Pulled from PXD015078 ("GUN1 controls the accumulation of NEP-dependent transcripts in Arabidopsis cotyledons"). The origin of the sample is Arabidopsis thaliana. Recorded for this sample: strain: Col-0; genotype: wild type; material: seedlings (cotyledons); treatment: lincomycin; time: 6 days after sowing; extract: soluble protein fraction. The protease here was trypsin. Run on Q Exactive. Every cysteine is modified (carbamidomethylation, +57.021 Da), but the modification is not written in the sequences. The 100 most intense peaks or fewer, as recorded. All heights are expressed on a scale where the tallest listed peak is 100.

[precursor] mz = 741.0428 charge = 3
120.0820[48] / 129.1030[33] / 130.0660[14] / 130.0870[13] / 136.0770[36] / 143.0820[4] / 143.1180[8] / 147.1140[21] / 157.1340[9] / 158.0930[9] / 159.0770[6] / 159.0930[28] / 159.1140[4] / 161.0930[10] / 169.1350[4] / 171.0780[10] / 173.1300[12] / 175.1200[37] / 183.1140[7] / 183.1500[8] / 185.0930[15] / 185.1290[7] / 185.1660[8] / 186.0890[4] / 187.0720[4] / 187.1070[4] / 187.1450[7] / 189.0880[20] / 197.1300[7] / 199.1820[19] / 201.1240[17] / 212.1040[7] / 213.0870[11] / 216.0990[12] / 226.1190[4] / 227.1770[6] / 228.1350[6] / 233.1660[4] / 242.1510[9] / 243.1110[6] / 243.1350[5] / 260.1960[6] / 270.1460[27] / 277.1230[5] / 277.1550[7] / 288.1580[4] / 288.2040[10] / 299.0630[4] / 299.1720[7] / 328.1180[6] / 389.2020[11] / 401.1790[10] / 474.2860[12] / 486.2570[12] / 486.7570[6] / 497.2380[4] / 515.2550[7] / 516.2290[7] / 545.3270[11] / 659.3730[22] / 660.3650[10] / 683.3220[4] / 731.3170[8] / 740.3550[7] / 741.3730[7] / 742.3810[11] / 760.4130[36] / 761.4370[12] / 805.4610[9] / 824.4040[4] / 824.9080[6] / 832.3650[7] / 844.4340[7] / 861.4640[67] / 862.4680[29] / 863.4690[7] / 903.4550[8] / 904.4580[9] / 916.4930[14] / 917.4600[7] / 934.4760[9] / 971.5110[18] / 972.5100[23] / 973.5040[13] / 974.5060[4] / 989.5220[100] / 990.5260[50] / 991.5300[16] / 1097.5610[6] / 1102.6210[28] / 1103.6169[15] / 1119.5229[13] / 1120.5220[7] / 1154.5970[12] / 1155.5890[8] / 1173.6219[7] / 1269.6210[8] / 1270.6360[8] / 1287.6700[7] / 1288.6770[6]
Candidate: TSVTGSWSQNAIQTTNAWLR, 99%
Calculated mass: 2220.0923 Da; Mass error: +6.4 ppm; Intensity explained: 60%; Cleavages seen: 14 of 19; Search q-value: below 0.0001; Measured neutral mass: 2220.107 Da
Peak annotations: 157.1340 is internal-AI-CO | 158.0930 is y1-NH3+ | 159.0770 is internal-TG | 159.0930 is immonium W | 159.1140 is internal-SV-CO | 161.0930 is a2+ | 171.0780 is b2-H2O+ | 173.1300 is internal-VT-CO | 175.1200 is y1+ | 183.1140 is internal-VT-H2O | 185.1290 is internal-AI | 186.0890 is internal-NA | 187.1070 is internal-SV | 189.0880 is b2+ | 201.1240 is internal-VT | 216.0990 is internal-SQ | 242.1510 is internal-IQ | 243.1110 is internal-QN | 270.1460 is b3-H2O+ | 288.1580 is b3+ | 288.2040 is y2+ | 299.1720 is internal-NAI | 389.2020 is b4+ | 401.1790 is internal-SQNA | 474.2860 is y3+ | 486.2570 is y8-H2O++ | 486.7570 is y8-H2O++ iso1 | 515.2550 is b6-H2O+ | 545.3270 is y4+ | 659.3730 is y5+ | 760.4130 is y6+ | 844.4340 is y7-NH3+ | 861.4640 is y7+ | 862.4680 is y7+ iso1 | 863.4690 is y7+ iso2 | 971.5110 is y8-H2O+ | 972.5100 is y8-NH3+ | 989.5220 is y8+ | 990.5260 is y8+ iso1 | 991.5300 is y8+ iso2 | 1102.6210 is y9+ | 1103.6169 is y9+ iso1 | 1119.5229 is b11+ | 1120.5220 is b11+ iso1 | 1173.6219 is y10+ | 1287.6700 is y11+ | 1288.6770 is y11+ iso1